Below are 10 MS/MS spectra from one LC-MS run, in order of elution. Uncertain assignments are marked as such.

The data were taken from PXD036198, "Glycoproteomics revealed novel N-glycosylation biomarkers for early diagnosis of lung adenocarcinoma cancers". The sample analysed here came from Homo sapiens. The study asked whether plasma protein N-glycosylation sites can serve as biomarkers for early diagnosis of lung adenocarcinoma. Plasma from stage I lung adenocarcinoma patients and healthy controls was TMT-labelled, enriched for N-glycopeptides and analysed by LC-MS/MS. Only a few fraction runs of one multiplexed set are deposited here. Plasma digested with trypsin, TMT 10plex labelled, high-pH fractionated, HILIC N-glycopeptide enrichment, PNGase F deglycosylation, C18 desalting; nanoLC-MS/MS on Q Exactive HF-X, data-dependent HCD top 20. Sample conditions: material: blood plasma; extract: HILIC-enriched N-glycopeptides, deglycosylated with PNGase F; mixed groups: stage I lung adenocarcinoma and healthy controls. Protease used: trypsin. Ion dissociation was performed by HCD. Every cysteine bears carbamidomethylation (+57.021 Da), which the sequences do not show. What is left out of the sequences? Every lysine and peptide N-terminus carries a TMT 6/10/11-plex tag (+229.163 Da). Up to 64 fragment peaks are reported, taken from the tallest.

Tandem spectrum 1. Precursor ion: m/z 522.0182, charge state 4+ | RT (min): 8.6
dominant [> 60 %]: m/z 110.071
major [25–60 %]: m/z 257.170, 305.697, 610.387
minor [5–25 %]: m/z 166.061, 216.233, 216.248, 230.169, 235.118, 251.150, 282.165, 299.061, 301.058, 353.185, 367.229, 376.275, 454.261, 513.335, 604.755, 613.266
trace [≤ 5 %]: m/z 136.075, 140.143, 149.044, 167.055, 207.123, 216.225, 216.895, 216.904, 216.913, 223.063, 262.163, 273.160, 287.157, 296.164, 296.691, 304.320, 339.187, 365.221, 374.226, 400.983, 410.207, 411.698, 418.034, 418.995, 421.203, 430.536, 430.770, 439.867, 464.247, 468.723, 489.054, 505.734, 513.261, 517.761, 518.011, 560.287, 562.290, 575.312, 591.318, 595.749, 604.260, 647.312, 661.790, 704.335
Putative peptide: HSHNNN[+0.9840]SSDLHPHK with an M+2 precursor
Conf.: 50%
Alternative assignments: HSHNNNSSDLHPHK with an M+3 precursor, probability 35%; HSHNN[+0.9840]NSSDLHPHK with an M+2 precursor, probability 5%
Either deamidation, or the instrument picked a heavier isotope.
Protein: Histidine-rich glycoprotein (HRG, P04196) | Taxon: Homo sapiens
Annotation under the best match: 110.07 = immonium H | 207.12 = internal-HP-CO | 230.17 = cleaved tag | 235.12 = internal-HP | 251.15 = internal-LH | 257.17 = y2++ | 287.16 = b3-H2O++ | 296.16 = b3++ | 305.70 = y3++ | 353.19 = b4++ | 367.23 = b1 | 374.23 = y4++ | 376.28 = y1 | 410.21 = b5++ | 430.77 = y5++ | 454.26 = b2 | 513.34 = y2 | 575.31 = y8++ | 591.32 = b3 | 610.39 = y3

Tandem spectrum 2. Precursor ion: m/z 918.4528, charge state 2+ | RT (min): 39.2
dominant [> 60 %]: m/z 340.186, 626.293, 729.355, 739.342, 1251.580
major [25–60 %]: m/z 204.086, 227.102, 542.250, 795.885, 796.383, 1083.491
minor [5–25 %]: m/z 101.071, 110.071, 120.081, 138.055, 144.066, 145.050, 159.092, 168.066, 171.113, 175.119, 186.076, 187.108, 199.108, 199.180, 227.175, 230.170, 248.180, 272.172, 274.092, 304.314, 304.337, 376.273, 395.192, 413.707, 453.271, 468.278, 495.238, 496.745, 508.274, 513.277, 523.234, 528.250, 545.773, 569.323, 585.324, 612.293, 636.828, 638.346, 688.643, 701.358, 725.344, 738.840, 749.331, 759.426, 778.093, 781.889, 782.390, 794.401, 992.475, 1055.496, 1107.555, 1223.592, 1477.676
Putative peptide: THTCPPCPAPELLGG
Conf.: 99%
Cleavages seen: 7 of 14 | Peptide ends: one end was not made by the enzyme | Order not shown by the fragments: T1-H2, P5-C7, P8-A9, P10-E11, L13-G15
Annotation: 110.07 = immonium H | 171.11 = internal-LG | 199.11 = internal-PE-CO | 199.18 = internal-LL-CO | 227.10 = internal-PE | 227.18 = internal-LL | 230.17 = cleaved tag | 340.19 = internal-PEL | 395.19 = internal-PAPE | 453.27 = internal-PELL | 468.28 = b2 | 508.27 = internal-PAPEL | 523.23 = internal-PPCPA | 542.25 = b7++ | 569.32 = b3 | 585.32 = y6 | 626.29 = b9++ | 638.35 = y7-H2O | 701.36 = a4 | 729.36 = b4 | 739.34 = b11++ | 795.89 = b12++ | 796.38 = b12++ isotope | 1055.50 = a7 | 1083.49 = b7 | 1107.56 = y11 | 1223.59 = a9 | 1251.58 = b9 | 1477.68 = b11

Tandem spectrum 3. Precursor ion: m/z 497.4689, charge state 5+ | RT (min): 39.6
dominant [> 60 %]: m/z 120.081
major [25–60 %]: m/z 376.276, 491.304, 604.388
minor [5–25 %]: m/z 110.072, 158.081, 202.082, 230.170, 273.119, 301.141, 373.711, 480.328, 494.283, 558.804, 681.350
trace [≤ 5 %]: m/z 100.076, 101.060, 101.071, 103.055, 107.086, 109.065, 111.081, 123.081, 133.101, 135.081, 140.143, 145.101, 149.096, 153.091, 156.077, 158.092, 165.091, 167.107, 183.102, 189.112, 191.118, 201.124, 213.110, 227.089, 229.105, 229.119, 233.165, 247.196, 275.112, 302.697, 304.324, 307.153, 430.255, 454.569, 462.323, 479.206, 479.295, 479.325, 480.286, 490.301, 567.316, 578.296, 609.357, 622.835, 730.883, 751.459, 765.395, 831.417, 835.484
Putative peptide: ELHHLQEQN[+0.9840]VSNAFLDK with an M+2 precursor
Conf.: 35%
Alternative assignments: ELHHLQEQNVSN[+0.9840]AFLDK with an M+2 precursor, probability 30%; ELHHLQEQNVSNAFLDK with an M+3 precursor, probability 25%
Either deamidation, or the instrument picked a heavier isotope.
Protein: Ceruloplasmin (CP, P00450) | Taxon: Homo sapiens
Annotation under the best match: 101.07 = immonium Q | 110.07 = immonium H | 120.08 = immonium F | 201.12 = internal-LD-CO | 202.08 = internal-SN | 229.12 = internal-LD | 230.17 = cleaved tag | 273.12 = internal-SNA | 302.70 = y3++ | 373.71 = b4++ | 376.28 = y1 | 430.26 = b5++ | 491.30 = y2 | 494.28 = b6++ | 558.80 = b7++ | 604.39 = y3 | 609.36 = b3 | 622.84 = b8++ | 751.46 = y4

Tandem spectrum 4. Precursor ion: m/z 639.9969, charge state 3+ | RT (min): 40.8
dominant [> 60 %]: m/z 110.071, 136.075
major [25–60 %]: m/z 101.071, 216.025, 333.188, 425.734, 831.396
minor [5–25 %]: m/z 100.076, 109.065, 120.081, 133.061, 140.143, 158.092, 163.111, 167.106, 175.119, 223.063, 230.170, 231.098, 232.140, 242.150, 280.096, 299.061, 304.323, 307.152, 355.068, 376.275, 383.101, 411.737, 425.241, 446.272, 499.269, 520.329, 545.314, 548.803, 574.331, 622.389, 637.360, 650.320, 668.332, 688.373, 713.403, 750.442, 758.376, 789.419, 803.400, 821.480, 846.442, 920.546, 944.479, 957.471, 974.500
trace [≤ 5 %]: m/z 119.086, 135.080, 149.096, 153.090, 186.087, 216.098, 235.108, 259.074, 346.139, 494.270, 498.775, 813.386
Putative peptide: FN[+0.9840]SSYLQGTNQITGR with an M+2 precursor
Conf.: 60%
Alternative assignments: FNSSYLQGTNQITGR with an M+3 precursor, probability 30%
Either deamidation, or the instrument picked a heavier isotope.
Protein: Apolipoprotein B-100 (APOB, P04114) | Taxon: Homo sapiens
Annotation under the best match: 101.07 = immonium Q | 120.08 = immonium F | 136.08 = immonium Y | 158.09 = y1-NH3 | 175.12 = y1 | 230.17 = cleaved tag | 232.14 = y2 | 333.19 = y3 | 446.27 = y4 | 574.33 = y5 | 688.37 = y6 | 789.42 = y7 | 846.44 = y8 | 957.47 = y9-NH3 | 974.50 = y9

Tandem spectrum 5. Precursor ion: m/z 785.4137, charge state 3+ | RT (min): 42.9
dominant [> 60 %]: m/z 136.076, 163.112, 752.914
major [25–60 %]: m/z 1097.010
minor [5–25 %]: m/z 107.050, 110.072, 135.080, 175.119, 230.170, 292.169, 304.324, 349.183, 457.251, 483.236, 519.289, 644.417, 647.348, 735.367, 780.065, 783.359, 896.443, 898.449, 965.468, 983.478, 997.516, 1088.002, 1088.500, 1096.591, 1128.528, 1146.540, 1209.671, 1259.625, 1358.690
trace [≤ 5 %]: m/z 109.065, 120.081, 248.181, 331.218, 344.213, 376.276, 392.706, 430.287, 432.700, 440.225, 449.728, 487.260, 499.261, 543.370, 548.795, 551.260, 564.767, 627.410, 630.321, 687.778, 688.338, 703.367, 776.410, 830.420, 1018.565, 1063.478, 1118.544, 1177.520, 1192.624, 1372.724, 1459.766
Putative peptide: EGYSNISYIVVNHQGISSR with an M+2 precursor
Conf.: 95%
Cleavages seen: 11 of 18 | Protein: Selenoprotein P (SELENOP, P49908) | Taxon: Homo sapiens | Order not shown by the fragments: E1-I6, G15-I16
Annotation: 110.07 = immonium H | 136.08 = immonium Y | 175.12 = y1 | 230.17 = cleaved tag | 331.22 = a1 | 349.18 = y3 | 392.71 = y7++ | 449.73 = y8++ | 499.26 = y9++ | 519.29 = y5 | 548.80 = y10++ | 630.32 = y6-NH3 | 647.35 = y6 | 898.45 = y8 | 997.52 = y9 | 1096.59 = y10 | 1209.67 = y11 | 1372.72 = y12 | 1459.77 = y13

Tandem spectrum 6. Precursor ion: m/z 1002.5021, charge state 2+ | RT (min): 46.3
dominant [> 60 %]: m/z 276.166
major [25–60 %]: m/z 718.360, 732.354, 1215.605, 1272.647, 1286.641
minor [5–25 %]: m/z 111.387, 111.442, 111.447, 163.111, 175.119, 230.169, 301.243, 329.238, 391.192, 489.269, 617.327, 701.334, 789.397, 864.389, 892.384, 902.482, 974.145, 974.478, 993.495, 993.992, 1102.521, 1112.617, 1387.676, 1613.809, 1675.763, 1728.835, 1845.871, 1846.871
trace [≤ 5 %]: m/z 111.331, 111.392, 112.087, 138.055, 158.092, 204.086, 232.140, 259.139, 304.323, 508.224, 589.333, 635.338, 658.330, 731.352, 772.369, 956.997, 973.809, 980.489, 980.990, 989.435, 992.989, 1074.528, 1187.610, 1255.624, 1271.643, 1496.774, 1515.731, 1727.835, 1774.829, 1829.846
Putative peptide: VCQDCPLLAPLN[+0.9840]DTR with an M+2 precursor
Conf.: 55%
Alternative assignments: VCQDCPLLAPLNDTR with an M+3 precursor, probability 35%
Either deamidation, or the instrument picked a heavier isotope.
Protein: Alpha-2-HS-glycoprotein (AHSG, P02765) | Taxon: Homo sapiens
Annotation under the best match: 112.09 = immonium R-NH3 | 158.09 = y1-NH3 | 175.12 = y1 | 230.17 = cleaved tag | 259.14 = y2-NH3 | 276.17 = y2 | 301.24 = a1 | 329.24 = b1 | 391.19 = y3 | 489.27 = b2 | 589.33 = a3 | 617.33 = b3 | 732.35 = b4 | 864.39 = a5 | 892.38 = b5 | 989.44 = b6 | 992.99 = prec-NH3++ | 993.50 = prec-NH3++ isotope | 993.99 = prec-NH3++ 2nd isotope | 1074.53 = a7 | 1102.52 = b7 | 1187.61 = a8 | 1215.61 = b8 | 1286.64 = b9 | 1496.77 = b11

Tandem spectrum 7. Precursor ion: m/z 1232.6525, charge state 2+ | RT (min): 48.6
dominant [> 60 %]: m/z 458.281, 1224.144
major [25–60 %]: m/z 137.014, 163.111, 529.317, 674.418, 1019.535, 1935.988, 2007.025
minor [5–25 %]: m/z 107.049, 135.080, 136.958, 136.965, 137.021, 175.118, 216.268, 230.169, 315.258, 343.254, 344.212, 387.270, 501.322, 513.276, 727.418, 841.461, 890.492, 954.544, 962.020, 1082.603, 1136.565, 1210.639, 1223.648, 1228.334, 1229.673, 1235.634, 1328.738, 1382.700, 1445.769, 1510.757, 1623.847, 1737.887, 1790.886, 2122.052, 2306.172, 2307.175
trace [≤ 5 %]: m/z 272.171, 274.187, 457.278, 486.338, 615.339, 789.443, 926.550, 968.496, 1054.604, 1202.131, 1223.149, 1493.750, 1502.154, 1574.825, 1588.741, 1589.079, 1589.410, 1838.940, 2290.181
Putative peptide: LDAPTNLQFVN[+0.9840]ETDSTVLVR with an M+2 precursor
Conf.: 85%
Cleavages seen: 17 of 19 | Protein: Fibronectin (FN1, P02751) | Taxon: Homo sapiens | Order not shown by the fragments: P4-T5, S15-T16
Annotation: 175.12 = y1 | 230.17 = cleaved tag | 274.19 = y2 | 315.26 = a1 | 343.25 = b1 | 387.27 = y3 | 458.28 = b2 | 486.34 = y4 | 501.32 = a3 | 529.32 = b3 | 674.42 = y6 | 727.42 = b5 | 789.44 = y7 | 841.46 = b6 | 890.49 = y8 | 926.55 = a7 | 954.54 = b7 | 1019.54 = y9 | 1054.60 = a8 | 1082.60 = b8 | 1229.67 = b9 | 1328.74 = b10

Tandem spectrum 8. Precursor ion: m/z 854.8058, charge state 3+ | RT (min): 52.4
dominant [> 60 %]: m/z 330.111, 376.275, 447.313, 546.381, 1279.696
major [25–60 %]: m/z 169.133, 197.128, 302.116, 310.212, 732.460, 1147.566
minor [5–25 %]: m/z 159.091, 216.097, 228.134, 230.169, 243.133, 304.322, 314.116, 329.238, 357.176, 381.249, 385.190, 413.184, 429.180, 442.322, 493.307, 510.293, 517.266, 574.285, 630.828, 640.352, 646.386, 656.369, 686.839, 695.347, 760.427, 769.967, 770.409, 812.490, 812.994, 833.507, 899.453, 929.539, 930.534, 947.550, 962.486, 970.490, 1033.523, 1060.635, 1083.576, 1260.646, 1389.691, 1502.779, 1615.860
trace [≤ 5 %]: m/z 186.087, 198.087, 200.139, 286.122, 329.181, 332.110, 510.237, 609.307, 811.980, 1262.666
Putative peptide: VLSNN[+0.9840]SDANLELINTWVAK with an M+2 precursor
Conf.: 30%
Alternative assignments: VLSNNSDAN[+0.9840]LELINTWVAK with an M+2 precursor, probability 25%; VLSN[+0.9840]NSDANLELINTWVAK with an M+2 precursor, probability 20%; VLSNNSDANLELINTWVAK with an M+3 precursor, probability 15%
Either deamidation, or the instrument picked a heavier isotope.
Protein: Plasma protease C1 inhibitor (SERPING1, P05155) | Taxon: Homo sapiens
Annotation under the best match: 159.09 = immonium W | 230.17 = cleaved tag | 329.18 = internal-INT | 329.24 = b1 | 357.18 = internal-NLE | 376.28 = y1 | 442.32 = b2 | 447.31 = y2 | 546.38 = y3 | 732.46 = y4 | 833.51 = y5 | 929.54 = y6-H2O | 930.53 = y6-H2O isotope | 947.55 = y6 | 1060.64 = y7

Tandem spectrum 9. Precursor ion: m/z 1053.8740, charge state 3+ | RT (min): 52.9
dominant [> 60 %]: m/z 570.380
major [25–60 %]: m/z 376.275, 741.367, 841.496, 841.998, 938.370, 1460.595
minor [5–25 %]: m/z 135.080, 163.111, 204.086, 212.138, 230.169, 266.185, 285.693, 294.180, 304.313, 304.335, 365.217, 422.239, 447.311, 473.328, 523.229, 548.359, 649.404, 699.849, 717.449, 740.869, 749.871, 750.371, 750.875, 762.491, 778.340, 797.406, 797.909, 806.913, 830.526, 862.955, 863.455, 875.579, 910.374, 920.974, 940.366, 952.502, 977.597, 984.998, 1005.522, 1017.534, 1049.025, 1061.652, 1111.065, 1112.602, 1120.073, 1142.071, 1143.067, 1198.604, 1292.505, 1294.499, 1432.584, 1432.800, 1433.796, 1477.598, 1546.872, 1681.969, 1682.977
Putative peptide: YNFSFRYIYPLDSLTWIEYWPR with an M+1 precursor
Conf.: 55%
Alternative assignments: SELLSHRRTHTGERPYACGECGK, probability 10%
More than one peptide fits the precursor and some of the fragments.
Annotation under the best match: 230.17 = cleaved tag | 741.37 = b4 | 750.37 = y5 | 863.46 = y6 | 1049.03 = y16-H2O++

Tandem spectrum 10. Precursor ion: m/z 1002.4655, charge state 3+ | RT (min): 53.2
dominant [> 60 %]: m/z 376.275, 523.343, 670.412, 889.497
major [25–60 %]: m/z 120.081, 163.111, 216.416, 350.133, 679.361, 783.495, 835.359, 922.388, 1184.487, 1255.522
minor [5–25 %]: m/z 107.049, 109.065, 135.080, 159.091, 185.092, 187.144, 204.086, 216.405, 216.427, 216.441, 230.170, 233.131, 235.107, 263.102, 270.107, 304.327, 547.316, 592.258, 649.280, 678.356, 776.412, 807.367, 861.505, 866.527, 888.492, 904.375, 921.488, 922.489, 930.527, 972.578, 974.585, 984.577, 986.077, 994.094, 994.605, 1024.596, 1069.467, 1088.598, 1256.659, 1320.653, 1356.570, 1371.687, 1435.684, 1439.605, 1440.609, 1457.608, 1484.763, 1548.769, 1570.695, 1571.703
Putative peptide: CSDGWSFDATTLDDN[+0.9840]GTM[+15.9949]LFFK with an M+2 precursor
Conf.: 70%
Alternative assignments: CSDGWSFDATTLDDNGTM[+15.9949]LFFK with an M+3 precursor, probability 20%
Either deamidation, or the instrument picked a heavier isotope.
Protein: Hemopexin (HPX, P02790) | Taxon: Homo sapiens
Annotation under the best match: 120.08 = immonium F | 159.09 = immonium W | 230.17 = cleaved tag | 235.11 = internal-SF | 263.10 = internal-FD | 350.13 = internal-SFD | 376.28 = y1 | 523.34 = y2 | 592.26 = b3 | 649.28 = b4 | 670.41 = y3 | 783.50 = y4 | 807.37 = a5 | 835.36 = b5 | 866.53 = y5-CH4SO | 904.38 = b6-H2O | 922.39 = b6 | 930.53 = y5 | 1024.60 = y7-CH4SO | 1069.47 = b7 | 1088.60 = y7 | 1184.49 = b8 | 1255.52 = b9 | 1356.57 = b10 | 1439.61 = b11-H2O | 1440.61 = b11-H2O isotope | 1457.61 = b11 | 1570.70 = b12 | 1571.70 = b12 isotope